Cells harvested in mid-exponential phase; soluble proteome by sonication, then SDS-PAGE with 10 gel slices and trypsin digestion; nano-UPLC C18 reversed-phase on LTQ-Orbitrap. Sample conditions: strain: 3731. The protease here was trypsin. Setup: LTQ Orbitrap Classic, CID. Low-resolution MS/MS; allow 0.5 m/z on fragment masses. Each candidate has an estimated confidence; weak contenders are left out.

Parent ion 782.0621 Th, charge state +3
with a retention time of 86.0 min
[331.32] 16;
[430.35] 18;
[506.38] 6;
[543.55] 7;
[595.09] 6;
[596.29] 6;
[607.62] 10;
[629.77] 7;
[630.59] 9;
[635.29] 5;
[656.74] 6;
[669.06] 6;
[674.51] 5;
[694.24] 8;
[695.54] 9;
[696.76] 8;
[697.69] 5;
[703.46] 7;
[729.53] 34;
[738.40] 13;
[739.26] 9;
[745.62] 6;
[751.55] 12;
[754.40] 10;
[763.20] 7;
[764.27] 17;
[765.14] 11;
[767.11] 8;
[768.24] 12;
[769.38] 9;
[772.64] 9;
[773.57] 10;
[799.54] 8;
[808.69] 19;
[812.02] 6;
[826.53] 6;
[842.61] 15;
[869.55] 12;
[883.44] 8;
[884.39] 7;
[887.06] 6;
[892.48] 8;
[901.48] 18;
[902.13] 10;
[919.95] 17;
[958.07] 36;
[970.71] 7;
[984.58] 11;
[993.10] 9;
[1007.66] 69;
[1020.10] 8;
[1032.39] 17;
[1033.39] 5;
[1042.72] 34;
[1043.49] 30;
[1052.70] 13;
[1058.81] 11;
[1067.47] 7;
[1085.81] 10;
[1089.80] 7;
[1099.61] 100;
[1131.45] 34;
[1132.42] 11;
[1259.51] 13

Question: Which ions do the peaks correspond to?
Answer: y3 +AIK (331.32); y4 +V (430.35); y7 +DAL (729.53); y8 +L (842.61); y9 +Q (970.71); y10 +D (1085.81); y12++ +GA (607.62); y14++ +YV (738.40); y15++ +F (812.02); y17++ +ES (919.95); y18++ +E (984.58); y19++ +A (1020.10); b5 (506.38); b6 +E (635.29); b8 +SF (869.55); b9 +Y (1032.39); b10 +V (1131.45); b11++ +G (595.09); b12 +A (1259.51); b12++ (630.59); b15++ +DQL (808.69); b17++ +DA (901.48); b18++ +L (958.07); b19++ +V (1007.66); b20++ +A (1042.72); b21++ +I (1099.61); b15-H2O++ (799.54); b17-H2O++ (892.48); b9 13C (1033.39); b10 13C (1132.42)

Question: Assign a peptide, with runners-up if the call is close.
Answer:
1. AAYAEESFYVGADQLDALVAIK (very strong)

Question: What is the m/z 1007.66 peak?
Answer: m/z: 1007.66 | Ion: b19++ | Description: the first 19 residues (AAYAEESFYVGADQLDALV), charge 2+

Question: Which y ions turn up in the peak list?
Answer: y3, y4, y7, y8, y9, y10, y12, y14, y15, y17, y18 and y19.

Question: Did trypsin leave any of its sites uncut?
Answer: The peptide contains none.